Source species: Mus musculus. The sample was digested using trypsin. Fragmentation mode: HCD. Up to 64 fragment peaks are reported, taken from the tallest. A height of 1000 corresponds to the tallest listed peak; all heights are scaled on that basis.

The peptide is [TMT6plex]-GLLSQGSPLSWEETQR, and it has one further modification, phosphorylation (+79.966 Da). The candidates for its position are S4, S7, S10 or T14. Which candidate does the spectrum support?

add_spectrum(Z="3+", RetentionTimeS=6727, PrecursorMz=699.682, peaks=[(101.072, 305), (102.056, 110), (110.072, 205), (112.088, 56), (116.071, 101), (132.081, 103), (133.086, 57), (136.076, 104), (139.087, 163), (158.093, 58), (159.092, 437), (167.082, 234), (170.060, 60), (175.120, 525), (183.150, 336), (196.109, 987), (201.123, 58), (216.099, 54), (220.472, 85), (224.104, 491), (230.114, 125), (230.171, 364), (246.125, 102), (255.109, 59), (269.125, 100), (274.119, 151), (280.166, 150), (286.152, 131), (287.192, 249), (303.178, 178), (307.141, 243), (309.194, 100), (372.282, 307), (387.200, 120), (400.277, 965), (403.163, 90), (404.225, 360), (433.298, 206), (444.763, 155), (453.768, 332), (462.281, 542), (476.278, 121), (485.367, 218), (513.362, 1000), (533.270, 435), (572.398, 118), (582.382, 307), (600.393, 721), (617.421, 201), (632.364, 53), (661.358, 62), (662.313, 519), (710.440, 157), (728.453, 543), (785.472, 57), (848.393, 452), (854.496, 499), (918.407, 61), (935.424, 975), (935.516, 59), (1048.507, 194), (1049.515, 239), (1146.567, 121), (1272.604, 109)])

The fragment evidence, b_4 at 600.393, b_5 at 728.453 and b_6 at 785.472, agrees with S7 but not with S4. Take y_7 at 935.424 and y_8 at 1048.507: this evidence fits S7 and not S10. Checked against y_5 at 662.313, y_6 at 848.393 and y_7 at 935.424: S7 fits, no fit for T14. The modified site is S7, giving [TMT6plex]-GLLSQGS[Phospho]PLSWEETQR.

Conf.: near certain, 99%
Fragment matches: b_3 at 513.362 | y_7 at 935.424 | b_2 at 400.277 | b_4 at 600.393 | b_5 at 728.453 | y_1 at 175.120 | y_5 at 662.313 | b_7-H3PO4 at 854.496 | y_6 at 848.393 | imm W at 159.092 | y_4 at 533.270 | cleaved tag at 230.171 | y_3 at 404.225 | a_2 at 372.282 | b_4-H2O at 582.382 | imm Q at 101.072 | b_1 at 287.192 | y_8 iso1 at 1049.515 | a_3 at 485.367 | y_8 at 1048.507 | y_2 at 303.178 | b_5-H2O at 710.440 | int. SW at 274.119 | y_2-NH3 at 286.152 | int. TQ at 230.114 | y_3-NH3 at 387.200 | a_4 at 572.398 | imm E at 102.056 | int. SW-CO at 246.125 | int. SWE at 403.163 | int. LS at 201.123 | y_1-NH3 at 158.093 | b_6 at 785.472 | imm R-NH3 at 112.088 | int. SQ at 216.099